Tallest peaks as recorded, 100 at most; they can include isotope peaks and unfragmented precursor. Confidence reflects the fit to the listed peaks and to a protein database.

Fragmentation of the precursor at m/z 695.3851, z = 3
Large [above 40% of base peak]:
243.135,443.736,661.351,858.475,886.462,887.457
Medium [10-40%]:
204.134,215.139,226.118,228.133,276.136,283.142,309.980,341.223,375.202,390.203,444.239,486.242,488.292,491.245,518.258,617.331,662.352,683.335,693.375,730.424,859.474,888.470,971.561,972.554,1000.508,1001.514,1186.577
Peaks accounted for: 204.134 y(2)+ | 215.139 a(2)+ | 226.118 int PQ | 228.133 int QV | 243.135 b(2)+ | 276.136 int FQ | 283.142 int PQG | 375.202 int FQV | 390.203 b(3)+ | 443.736 y(9)++ | 444.239 y(9)++ 13C | 491.245 y(5)+ | 518.258 b(4)+ | 617.331 b(5)+ | 661.351 y(7)+ | 662.352 y(7)+ 13C | 730.424 b(6)+ | 858.475 b(7)+ | 859.474 b(7)+ 13C | 886.462 y(9)+ | 971.561 b(8)+ | 1000.508 y(10)+ | 1001.514 y(10)+ 13C
Likeliest peptide: IEFQVIQLLNPQGITADGK
Probability: 99%
PTMs: none
Chemical formula: C94H154N24O29
Monoisotopic mass: 2083.1314 Da
Error: +1.0 ppm
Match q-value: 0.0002
Protein: Tectonic domain-containing protein (RvY_12635-1, A0A1D1VM63)
Observed mass: 2083.133 Da
Order not fixed by the main ion series: I1-E2, P11-Q12, G13-I14, T15-D17, G18-K19

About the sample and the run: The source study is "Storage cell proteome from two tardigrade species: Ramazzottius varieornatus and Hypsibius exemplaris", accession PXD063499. The study covers Ramazzottius varieornatus and Hypsibius exemplaris. Storage cells from 100 starved adults per replicate isolated in HBSS, filtered (35 µm), processed with iST kit (lysis, trypsin digestion); nanoLC C18 120 min gradient, Orbitrap Exploris 480 with FAIMS (CV -45/-60), DDA HCD. Sample details: material: storage cells; treatment: starved 48 h. Proteolysis was carried out with trypsin. Instrument: Orbitrap Exploris 480; fragmentation: HCD.